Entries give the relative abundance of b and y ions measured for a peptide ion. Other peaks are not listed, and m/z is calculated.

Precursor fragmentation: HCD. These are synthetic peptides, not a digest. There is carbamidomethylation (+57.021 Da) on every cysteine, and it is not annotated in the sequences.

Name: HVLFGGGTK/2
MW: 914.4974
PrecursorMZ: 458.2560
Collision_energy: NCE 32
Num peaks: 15
147.113 180 y1
237.135 629 b2
248.160 80 y2
305.182 70 y3
350.219 90 b3
362.203 110 y4
419.225 320 y5
497.287 30 b4
554.309 20 b5
566.293 350 y6
611.330 20 b6
668.352 60 b7
679.377 999 y7
769.399 10 b8
778.446 450 y8

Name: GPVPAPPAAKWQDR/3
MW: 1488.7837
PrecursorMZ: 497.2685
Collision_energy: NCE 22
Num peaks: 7
155.081 160 b2
254.150 110 b3
534.783 340 y9++
570.301 40 y10++
618.828 999 y11++
668.362 60 y12++
971.506 10 y8

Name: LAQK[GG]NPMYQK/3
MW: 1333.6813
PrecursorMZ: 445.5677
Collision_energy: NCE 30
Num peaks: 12
147.113 330 y1
185.128 220 b2
275.171 200 y2
313.187 120 b3
333.668 729 y5++
438.235 659 y3
555.325 210 b4
569.275 350 y4
666.328 999 y5
669.368 100 b5
780.371 120 y6
1022.509 70 y7

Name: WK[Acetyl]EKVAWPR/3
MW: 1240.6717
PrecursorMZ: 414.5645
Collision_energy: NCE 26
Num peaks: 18
136.589 10 y2++
175.119 350 y1
229.629 10 y3++
272.172 470 y2
357.192 110 b2
378.729 90 y6++
392.721 20 b6++
443.251 80 y7++
458.251 370 y3
485.761 10 b7++
486.235 60 b3
528.303 999 y8++
529.288 669 y4
614.330 60 b4
628.357 170 y5
713.398 20 b5
756.452 70 y6
784.435 60 b6

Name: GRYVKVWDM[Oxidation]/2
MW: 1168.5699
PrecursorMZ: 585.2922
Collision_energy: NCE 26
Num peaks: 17
166.053 310 y1
214.130 70 b2
281.080 460 y2
352.216 10 b6++
377.193 30 b3
445.256 180 b7++
467.159 430 y3
476.262 170 b4
502.769 999 b8++
566.228 110 y4
604.357 370 b5
694.323 90 y5
703.425 619 b6
793.391 20 y6
889.504 390 b7
956.455 80 y7
1004.531 220 b8